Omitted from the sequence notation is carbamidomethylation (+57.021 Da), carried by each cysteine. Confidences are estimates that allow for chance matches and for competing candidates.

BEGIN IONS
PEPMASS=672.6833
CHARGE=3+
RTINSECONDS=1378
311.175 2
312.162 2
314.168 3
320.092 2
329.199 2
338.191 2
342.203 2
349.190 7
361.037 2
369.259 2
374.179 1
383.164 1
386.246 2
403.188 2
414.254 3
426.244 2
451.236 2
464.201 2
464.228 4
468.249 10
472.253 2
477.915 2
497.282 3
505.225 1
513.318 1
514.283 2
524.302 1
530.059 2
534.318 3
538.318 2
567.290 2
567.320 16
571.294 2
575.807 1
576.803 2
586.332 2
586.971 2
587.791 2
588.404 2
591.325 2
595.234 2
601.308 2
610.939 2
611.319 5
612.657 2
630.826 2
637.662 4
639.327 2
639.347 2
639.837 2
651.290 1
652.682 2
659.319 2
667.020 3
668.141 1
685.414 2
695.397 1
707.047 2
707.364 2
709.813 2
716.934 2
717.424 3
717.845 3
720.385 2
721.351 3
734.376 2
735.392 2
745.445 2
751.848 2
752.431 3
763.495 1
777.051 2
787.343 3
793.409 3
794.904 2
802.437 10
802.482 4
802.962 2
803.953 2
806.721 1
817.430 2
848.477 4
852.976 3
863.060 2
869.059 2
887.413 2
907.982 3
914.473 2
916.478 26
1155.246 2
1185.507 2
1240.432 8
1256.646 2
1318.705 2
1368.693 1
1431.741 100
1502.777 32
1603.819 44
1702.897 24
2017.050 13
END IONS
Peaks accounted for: y3 +SSR at 349.190, y6 +KEN[+0.9840] at 721.351, y12²⁺ at 639.327, y14 +PG at 1431.741, y15 +A at 1502.777, y16 +T at 1603.819, y17 +V at 1702.897, y18²⁺ +E at 916.478, y18³⁺ at 611.319, b3 +AIE at 314.168, b5 +VT at 514.283, y12-NH3²⁺ at 630.826, y13-NH3²⁺ at 659.319, y14-H2O²⁺ at 707.364, y16-H2O²⁺ at 793.409, b6-H2O at 567.320, b14-H2O²⁺ at 639.347, b14-NH3²⁺ at 639.837, p-NH3³⁺ at 667.020, int IEV at 342.203, int KKE at 386.246
Putative peptide: AIEVTAPGGGSLNKKEN[+0.9840]SSR, 0.35 or AIEVTAPGGGSLN[+0.9840]KKENSSR, 0.30
Precursor neutral mass: 2015.028 Da

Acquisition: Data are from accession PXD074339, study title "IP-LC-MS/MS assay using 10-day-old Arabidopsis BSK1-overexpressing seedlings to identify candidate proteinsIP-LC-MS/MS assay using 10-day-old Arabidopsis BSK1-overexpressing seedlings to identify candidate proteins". The biological source of the sample is Arabidopsis thaliana. Experimental condition: material: seedlings; time: 10 days; extract: anti-GFP immunoprecipitation. Peptides were produced with trypsin as the protease. Tandem mass spectra were obtained on timsTOF Pro by means of CID fragmentation.